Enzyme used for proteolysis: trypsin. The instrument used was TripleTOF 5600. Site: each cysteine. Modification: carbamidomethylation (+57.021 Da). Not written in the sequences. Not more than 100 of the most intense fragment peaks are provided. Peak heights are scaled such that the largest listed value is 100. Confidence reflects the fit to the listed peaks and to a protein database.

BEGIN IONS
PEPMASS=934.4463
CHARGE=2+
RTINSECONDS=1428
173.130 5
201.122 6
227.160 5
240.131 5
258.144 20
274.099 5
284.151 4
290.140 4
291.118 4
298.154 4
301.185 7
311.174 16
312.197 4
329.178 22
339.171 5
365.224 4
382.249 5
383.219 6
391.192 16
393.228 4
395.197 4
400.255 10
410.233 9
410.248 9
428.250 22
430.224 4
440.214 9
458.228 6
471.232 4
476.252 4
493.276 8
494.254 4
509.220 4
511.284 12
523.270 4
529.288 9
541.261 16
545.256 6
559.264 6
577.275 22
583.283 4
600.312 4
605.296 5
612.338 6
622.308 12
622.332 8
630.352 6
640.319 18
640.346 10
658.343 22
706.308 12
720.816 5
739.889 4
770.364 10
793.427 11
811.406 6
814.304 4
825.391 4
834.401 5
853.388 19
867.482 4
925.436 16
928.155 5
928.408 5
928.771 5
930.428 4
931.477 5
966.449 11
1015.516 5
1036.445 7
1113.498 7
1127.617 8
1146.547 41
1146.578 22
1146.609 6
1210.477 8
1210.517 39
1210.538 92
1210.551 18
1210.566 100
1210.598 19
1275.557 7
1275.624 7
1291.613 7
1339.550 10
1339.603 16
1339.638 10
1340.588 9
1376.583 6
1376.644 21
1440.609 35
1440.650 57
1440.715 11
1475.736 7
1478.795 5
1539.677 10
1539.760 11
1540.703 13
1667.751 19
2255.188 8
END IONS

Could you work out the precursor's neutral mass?
First m/z − 1.00728, then × 2: 1866.878 Da.

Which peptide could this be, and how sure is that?
SIGAVTEPM[+15.9949]LFEWTDR (confidence 99%)

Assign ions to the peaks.
- 173.130: a2+
- 201.122: b2+
- 240.131: b3-H2O+
- 258.144: b3+
- 290.140: y2+
- 301.185: a4+
- 311.174: b4-H2O+
- 329.178: b4+
- 391.192: y3+
- 400.255: a5+
- 410.233: b5-H2O+
- 428.250: b5+
- 511.284: b6-H2O+
- 529.288: b6+
- 559.264: y4-H2O+
- 577.275: y4+
- 630.352: a7+
- 640.319: b7-H2O+
- 658.343: b7+
- 706.308: y5+
- 720.816: y11++
- 770.364: y12++
- 825.391: y14-H2O++
- 834.401: y14++
- 853.388: y6+
- 925.436: precursor-H2O++
- 966.449: y7+
- 1015.516: b10+
- 1113.498: y8+
- 1146.547: y9-CH4SO+
- 1210.551: y9+
- 1291.613: b12+
- 1339.603: y10+
- 1340.588: y10+ iso1
- 1376.644: y11-CH4SO+
- 1440.650: y11+
- 1539.677: y12+
- 1540.703: y12+ iso1
- 1667.751: y14+

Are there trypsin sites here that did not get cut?
Zero.

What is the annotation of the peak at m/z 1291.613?
The peak at m/z 1291.613 belongs to b12+, i.e. the first 12 residues (SIGAVTEPMLFE), charge 1+.